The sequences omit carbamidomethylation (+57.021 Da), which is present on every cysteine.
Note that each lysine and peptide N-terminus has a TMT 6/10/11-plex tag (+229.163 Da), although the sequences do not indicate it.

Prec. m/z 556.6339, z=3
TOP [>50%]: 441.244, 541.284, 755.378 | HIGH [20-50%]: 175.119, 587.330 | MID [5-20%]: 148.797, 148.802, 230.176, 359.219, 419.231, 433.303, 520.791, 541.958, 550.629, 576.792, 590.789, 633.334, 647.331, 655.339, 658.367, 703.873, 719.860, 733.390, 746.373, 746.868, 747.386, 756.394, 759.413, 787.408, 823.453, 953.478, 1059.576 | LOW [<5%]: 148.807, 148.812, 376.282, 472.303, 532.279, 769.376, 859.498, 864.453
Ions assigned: 541.284 (y10++), 587.330 (b3+), 175.119 (y1+), 550.629 (precursor-H2O+++), 655.339 (y12++), 658.367 (b4+), 359.219 (b1+), 532.279 (y10-H2O++), 472.303 (b2+), 859.498 (y8+)
Best hit: ELDAETAQAIISR + a sodium ion in place of a proton (+21.982 Da) (site open)
Conf.: 0.90
Species: Escherichia coli

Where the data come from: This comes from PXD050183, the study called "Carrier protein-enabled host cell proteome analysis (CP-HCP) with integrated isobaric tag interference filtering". Sampled organism(s): Escherichia coli. DH5-alpha E. coli grown in LB, lysed, trypsin-digested, TMT-labelled and multiplexed with varying carrier proteome and BSA; analysed on Orbitrap Fusion by data-dependent MS2 or SPS-MS3 with real-time search. Experimental condition: strain: DH5-alpha; material: cell lysate digest; medium: LB broth. Digestion was done with trypsin. Tandem mass spectra were obtained on Orbitrap Fusion by means of HCD fragmentation.